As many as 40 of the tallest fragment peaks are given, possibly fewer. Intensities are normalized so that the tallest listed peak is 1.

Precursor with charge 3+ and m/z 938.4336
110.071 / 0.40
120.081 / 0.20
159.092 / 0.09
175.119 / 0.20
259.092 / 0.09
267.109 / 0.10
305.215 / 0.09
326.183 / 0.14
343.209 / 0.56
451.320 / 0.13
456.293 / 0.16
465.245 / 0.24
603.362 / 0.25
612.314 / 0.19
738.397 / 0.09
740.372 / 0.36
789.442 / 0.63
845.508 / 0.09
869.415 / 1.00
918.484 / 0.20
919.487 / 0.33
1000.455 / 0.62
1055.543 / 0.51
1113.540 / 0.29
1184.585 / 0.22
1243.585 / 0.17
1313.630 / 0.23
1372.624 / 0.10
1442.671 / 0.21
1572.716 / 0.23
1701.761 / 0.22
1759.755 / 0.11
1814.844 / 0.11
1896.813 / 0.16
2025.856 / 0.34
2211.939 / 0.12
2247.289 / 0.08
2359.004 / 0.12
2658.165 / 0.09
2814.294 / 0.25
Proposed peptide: (+304.21)-C(+57.02)FQEMLEEEEEHEWFIPAR [99%]
Modifications: a TMTpro tag on the N-terminus and carbamidomethylation on C1 | Formula: C119[13C]7H182N28[15N]2O39S2 | Monoisotopic mass: 2812.2797 Da | Error: -0.3 ppm | Matched intensity: 72% | Measured neutral mass: 2812.279 Da | Residues whose order the peaks leave open: P17-A18
Ion assignments: 110.071 (imm(H)) | 120.081 (imm(F)) | 159.092 (imm(W)) | 175.119 (y1) | 259.092 (internal EE) | 267.109 (internal EH) | 305.215 (tag ion) | 326.183 (y3-NH3) | 343.209 (y3) | 456.293 (y4) | 465.245 (b1) | 603.362 (y5) | 612.314 (b2) | 740.372 (b3) | 789.442 (y6) | 869.415 (b4) | 918.484 (y7) | 1000.455 (b5) | 1055.543 (y8) | 1113.540 (b6) | 1184.585 (y9) | 1313.630 (y10) | 1442.671 (y11)

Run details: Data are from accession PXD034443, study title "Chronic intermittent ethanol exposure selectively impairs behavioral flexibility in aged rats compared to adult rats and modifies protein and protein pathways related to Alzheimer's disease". organism=Rattus norvegicus. Experimental condition: material: hippocampus; time: aged (70 weeks old at start); tmt mix: ethanol gavage and water gavage rats; fraction: 14. Digestion was done with trypsin. The data come from Q Exactive HF.